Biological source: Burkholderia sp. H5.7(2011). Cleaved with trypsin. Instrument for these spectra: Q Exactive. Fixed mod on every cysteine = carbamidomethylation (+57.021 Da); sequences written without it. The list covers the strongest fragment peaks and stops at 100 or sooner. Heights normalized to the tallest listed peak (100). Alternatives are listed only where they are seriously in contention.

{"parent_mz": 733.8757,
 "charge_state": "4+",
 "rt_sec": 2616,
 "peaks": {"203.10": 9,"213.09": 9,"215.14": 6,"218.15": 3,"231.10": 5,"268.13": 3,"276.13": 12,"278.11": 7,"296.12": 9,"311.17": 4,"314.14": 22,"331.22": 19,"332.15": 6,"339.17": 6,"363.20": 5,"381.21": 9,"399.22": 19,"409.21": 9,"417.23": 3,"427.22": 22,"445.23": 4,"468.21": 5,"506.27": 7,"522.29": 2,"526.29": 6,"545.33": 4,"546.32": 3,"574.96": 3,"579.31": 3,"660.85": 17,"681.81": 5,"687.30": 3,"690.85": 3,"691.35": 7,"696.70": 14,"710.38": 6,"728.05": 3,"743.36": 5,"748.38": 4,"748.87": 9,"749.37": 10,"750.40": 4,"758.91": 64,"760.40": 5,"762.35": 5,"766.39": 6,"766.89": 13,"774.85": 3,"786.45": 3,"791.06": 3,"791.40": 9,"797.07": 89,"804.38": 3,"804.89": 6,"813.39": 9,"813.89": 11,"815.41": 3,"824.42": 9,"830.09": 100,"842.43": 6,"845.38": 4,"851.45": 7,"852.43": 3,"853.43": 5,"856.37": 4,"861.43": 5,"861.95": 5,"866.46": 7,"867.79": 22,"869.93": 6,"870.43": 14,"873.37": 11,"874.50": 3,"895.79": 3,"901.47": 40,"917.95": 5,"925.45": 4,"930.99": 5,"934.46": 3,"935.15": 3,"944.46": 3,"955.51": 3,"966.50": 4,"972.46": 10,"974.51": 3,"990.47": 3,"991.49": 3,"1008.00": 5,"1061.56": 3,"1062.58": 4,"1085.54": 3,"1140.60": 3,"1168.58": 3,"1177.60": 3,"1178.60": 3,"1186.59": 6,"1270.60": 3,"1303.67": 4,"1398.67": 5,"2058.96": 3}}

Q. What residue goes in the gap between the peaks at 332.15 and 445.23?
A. Between the peaks lies a gap of 113.08, matching leucine or isoleucine (L/I), for which the residue mass is 113.08.

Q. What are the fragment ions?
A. 203.10 = a(2)+, 213.09 = b(2)-H2O+, 215.14 = int TI, 231.10 = b(2)+, 278.11 = int YN, 314.14 = b(3)-H2O+, 331.22 = y(2)+, 332.15 = b(3)+, 417.23 = a(4)+, 427.22 = b(4)-H2O+, 445.23 = b(4)+, 506.27 = y(12)+++, 522.29 = y(8)++, 526.29 = b(5)-H2O+, 579.31 = y(9)++, 660.85 = y(10)++, 696.70 = y(17)+++, 710.38 = y(11)++, 743.36 = y(5)-NH3+, 748.38 = b(13)-H2O++, 748.87 = b(13)-NH3++, 749.37 = b(13)-NH3++ 13C, 750.40 = y(12)-NH3++, 758.91 = y(12)++, 760.40 = y(5)+, 797.07 = y(19)+++, 830.09 = y(20)+++, 842.43 = y(6)-NH3+, 851.45 = y(14)++, 867.79 = y(21)+++, 901.47 = y(22)+++, 935.15 = y(23)+++, 955.51 = y(7)-NH3+, 966.50 = y(16)++, 972.46 = b(17)-NH3++, 1140.60 = y(9)-NH3+, 1186.59 = y(19)-NH3++, 1270.60 = b(11)-H2O+, 1303.67 = y(10)-NH3+, 1398.67 = b(12)-H2O+

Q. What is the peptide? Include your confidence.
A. ETTIVWDRETGQPVYNAIVWQDRR (99%)

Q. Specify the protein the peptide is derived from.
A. Glycerol kinase (glpK, A0A0J5XDW6, Burkholderia cepacia), residues 84 to 107 (shared; other genes: 1).

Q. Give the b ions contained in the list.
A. b2, b3 and b4.

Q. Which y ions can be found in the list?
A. y2, y5, y8, y9, y10, y11, y12, y14, y16, y17, y19, y20, y21, y22 and y23.

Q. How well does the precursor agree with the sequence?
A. Expected m/z 733.8730; deviation +3.7 ppm.